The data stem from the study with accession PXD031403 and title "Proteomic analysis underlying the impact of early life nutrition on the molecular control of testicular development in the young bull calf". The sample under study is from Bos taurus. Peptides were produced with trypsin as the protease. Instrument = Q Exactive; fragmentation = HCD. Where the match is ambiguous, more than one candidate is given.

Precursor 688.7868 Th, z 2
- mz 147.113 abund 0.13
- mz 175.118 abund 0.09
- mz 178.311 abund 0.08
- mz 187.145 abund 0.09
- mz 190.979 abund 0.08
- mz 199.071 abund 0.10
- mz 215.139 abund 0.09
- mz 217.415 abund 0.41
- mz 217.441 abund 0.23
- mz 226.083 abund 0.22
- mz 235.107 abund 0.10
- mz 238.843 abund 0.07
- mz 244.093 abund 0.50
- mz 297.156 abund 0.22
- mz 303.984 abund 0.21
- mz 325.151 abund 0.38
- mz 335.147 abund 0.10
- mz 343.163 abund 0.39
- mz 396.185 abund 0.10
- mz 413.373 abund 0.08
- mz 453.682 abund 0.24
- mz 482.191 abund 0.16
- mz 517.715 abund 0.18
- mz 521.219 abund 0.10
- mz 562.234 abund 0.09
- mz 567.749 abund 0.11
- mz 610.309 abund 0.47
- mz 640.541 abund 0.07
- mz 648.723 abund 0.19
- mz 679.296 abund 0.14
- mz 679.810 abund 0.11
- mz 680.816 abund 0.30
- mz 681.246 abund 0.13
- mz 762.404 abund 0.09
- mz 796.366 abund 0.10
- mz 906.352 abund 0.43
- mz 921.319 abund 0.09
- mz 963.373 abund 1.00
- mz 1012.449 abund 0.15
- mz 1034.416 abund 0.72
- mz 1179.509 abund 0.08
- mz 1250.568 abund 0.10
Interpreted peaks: 175.118 -> y1 | 335.147 -> y2 | 521.219 -> y4 | 681.246 -> y5 | 906.352 -> y7 | 453.682 -> y7 2+ | 963.373 -> y8 | 482.191 -> y8 2+ | 1034.416 -> y9 | 517.715 -> y9 2+ | 244.093 -> b2 | 343.163 -> b3 | 226.083 -> b2-H2O | 325.151 -> b3-H2O | 396.185 -> b4-H2O | 679.296 -> b7-NH3
Peptide candidates:
#1 ENVAGPQC[+57.0215]GEC[+57.0215]R, probability 0.99
Modified residues: carbamidomethylation on C8 and carbamidomethylation on C11; Elemental formula: C52H85N19O21S2; Calculated monoisotopic mass: 1375.5609 Da; Share of listed intensity explained: 56%; Cleavages seen: 8 of 11; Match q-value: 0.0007; Protein: Basement membrane-specific heparan sulfate proteoglycan core protein (LAMA1, F1MEG3); Position in protein: 1125-1136; Residues whose order the peaks leave open: E1-N2, P6-Q7, G9-E10